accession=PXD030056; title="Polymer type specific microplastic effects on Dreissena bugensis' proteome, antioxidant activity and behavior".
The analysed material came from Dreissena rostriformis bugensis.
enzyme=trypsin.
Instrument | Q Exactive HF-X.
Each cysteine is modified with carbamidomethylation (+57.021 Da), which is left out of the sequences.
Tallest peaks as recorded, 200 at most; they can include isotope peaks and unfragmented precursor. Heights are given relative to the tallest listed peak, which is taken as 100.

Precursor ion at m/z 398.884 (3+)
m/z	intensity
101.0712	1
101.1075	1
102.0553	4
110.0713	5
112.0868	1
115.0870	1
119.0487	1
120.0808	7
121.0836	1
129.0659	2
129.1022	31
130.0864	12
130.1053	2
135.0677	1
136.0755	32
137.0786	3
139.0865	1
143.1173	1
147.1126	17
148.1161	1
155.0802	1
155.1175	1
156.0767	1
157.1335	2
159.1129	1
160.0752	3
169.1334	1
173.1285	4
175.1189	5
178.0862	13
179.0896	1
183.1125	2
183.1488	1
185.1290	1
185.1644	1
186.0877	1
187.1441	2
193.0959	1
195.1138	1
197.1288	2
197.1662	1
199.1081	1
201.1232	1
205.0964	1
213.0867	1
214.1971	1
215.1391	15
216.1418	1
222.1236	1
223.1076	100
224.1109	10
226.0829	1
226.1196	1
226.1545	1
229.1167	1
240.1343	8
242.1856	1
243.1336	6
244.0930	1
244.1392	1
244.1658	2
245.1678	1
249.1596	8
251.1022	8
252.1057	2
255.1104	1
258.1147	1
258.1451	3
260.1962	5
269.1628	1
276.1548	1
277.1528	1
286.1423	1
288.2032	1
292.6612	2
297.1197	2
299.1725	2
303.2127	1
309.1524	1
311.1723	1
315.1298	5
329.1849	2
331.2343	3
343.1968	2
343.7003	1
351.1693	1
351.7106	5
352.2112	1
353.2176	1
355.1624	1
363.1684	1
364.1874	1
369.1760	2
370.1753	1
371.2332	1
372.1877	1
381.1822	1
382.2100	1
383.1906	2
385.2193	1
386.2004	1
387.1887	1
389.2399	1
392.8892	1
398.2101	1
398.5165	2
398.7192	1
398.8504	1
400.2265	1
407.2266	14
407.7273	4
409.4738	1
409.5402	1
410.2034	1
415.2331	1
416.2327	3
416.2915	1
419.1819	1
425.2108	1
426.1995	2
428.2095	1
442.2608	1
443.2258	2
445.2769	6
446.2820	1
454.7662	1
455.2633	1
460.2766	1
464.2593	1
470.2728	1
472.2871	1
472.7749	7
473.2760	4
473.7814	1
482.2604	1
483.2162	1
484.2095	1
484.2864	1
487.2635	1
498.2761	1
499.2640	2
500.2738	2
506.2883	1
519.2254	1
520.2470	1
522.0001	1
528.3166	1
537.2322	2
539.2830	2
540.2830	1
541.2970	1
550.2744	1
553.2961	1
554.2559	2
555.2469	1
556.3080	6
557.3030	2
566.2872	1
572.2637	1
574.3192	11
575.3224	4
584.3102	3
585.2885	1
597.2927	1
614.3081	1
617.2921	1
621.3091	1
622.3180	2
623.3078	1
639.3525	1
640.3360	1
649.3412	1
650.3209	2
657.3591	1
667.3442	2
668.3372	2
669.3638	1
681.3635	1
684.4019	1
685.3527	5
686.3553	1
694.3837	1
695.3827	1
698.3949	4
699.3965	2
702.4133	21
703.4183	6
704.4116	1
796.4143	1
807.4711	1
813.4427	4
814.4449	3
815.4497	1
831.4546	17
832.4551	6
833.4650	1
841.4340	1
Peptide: SYIEKENALK
Probability: 99%
Modified residues: none; Formula: C53H87N13O18; Measured neutral mass: 1193.630 Da; Order not shown by the fragments: S1-Y2
Fragment annotation: y1 at 147.1126; y2 at 260.1962; y3 at 331.2343; y4 at 445.2769; y5 at 574.3192; y6 at 702.4133; y6^2 at 351.7106; y7 at 831.4546; y7^2 at 416.2327; y8^2 at 472.7749; b2 at 251.1022; b3 at 364.1874; y1-H2O at 129.1022; y1-NH3 at 130.0864; y2-H2O at 242.1856; y5-H2O at 556.3080; y6-H2O at 684.4019; y6-NH3^2 at 343.1968; y7-H2O at 813.4427; y7-H2O^2 at 407.2266; y8-NH3^2 at 464.2593; a2 at 223.1076; internal AL-CO at 157.1335; internal AL at 185.1290; internal NA at 186.0877; internal IE-CO at 215.1391; internal EN-H2O at 226.0829; internal EK-H2O at 240.1343; internal IE at 243.1336; internal EN at 244.0930; internal YI-CO at 249.1596; internal EK at 258.1451; internal YI at 277.1528; internal ENA-H2O at 297.1197; internal NAL at 299.1725; internal ENA at 315.1298; internal EKE-H2O at 369.1760; internal KEN at 372.1877; internal EKE at 387.1887; internal KENA at 443.2258; internal IEKE at 500.2738; immonium K at 101.1075; immonium E at 102.0553; immonium Y at 136.0755; y1-H2O M+1 at 130.1053; immonium Y M+1 at 137.0786; y1 M+1 at 148.1161; internal IE-CO M+1 at 216.1418; a2 M+1 at 224.1109; internal IE M+1 at 244.1392; b2 M+1 at 252.1057; y6-NH3^2 M+1 at 343.7003; y6^2 M+1 at 352.2112; y7-H2O^2 M+1 at 407.7273; y4 M+1 at 446.2820; y8^2 M+1 at 473.2760; y8^2 M+2 at 473.7814; y5 M+1 at 575.3224; y6 M+1 at 703.4183; y7-H2O M+1 at 814.4449; y7-H2O M+2 at 815.4497; y7 M+1 at 832.4551; y7 M+2 at 833.4650